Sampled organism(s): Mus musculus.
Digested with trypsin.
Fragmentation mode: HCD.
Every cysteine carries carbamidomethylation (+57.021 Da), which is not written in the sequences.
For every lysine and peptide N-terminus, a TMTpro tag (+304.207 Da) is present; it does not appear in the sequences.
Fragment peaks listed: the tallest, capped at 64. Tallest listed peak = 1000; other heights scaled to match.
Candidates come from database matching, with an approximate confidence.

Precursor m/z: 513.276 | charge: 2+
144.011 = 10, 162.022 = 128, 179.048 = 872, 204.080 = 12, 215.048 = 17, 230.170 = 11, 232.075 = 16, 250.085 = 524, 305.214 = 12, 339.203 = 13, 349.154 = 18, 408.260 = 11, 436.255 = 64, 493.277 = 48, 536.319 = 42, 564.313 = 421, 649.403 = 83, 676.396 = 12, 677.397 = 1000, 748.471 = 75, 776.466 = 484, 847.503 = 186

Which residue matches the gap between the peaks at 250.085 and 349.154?
The residue mass of valine (V) is 99.068, which matches the gap of 99.069.

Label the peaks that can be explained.
y1 = 179.048, y2-H2O = 232.075, y2 = 250.085, whole tag = 305.214, y3 = 349.154, a1 = 408.260, b1 = 436.255, a4 = 649.403, b4 = 677.397, a5 = 748.471, b5 = 776.466, b6 = 847.503

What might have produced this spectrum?
MVAAVAC (good)

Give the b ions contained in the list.
b1, b4, b5 and b6.

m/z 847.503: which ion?
m/z: 847.503 | Ion: b6 | Description: the first 6 residues (MVAAVA), charge 1+